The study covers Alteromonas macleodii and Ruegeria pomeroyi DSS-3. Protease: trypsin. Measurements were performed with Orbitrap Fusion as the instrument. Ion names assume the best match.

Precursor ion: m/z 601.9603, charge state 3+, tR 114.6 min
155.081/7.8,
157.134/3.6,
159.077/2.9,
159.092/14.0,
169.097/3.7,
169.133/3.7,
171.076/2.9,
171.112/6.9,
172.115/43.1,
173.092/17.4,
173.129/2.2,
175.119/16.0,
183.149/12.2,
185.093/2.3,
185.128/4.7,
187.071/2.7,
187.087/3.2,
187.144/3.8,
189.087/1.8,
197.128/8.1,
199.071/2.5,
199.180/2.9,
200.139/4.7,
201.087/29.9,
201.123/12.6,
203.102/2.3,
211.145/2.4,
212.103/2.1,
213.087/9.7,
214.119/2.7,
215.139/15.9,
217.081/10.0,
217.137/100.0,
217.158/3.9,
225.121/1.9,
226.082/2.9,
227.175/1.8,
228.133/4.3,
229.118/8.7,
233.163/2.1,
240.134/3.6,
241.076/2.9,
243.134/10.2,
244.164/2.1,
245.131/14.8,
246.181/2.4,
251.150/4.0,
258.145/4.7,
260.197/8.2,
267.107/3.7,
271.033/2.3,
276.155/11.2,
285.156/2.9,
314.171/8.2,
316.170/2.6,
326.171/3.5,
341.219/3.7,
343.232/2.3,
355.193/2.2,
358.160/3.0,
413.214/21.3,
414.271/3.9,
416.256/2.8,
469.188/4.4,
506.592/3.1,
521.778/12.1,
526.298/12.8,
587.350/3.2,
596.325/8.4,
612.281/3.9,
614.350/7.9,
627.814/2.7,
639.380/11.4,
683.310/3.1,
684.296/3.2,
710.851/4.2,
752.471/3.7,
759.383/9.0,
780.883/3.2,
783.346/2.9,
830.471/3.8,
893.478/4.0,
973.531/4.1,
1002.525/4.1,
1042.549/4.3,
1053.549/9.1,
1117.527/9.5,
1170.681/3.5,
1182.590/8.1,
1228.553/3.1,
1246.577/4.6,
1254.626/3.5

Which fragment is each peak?
217.137 a2, 245.131 b2, 258.145 y2-18, 276.155 y2, 314.171 internal-IAE, 316.170 b3, 358.160 internal-LED, 413.214 y3, 526.298 y4, 639.380 y5, 752.471 y6, 1117.527 y9, 1246.577 y10

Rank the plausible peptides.
MIAELEDCM(ox)ILLHEK
Confidence: firm, 99%

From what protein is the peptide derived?
Chaperonin GroEL (groEL, Q5LV15, Ruegeria pomeroyi), residues 211 to 225.

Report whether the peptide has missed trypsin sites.
The peptide contains none.

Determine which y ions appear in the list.
y2, y3, y4, y5, y6, y9 and y10.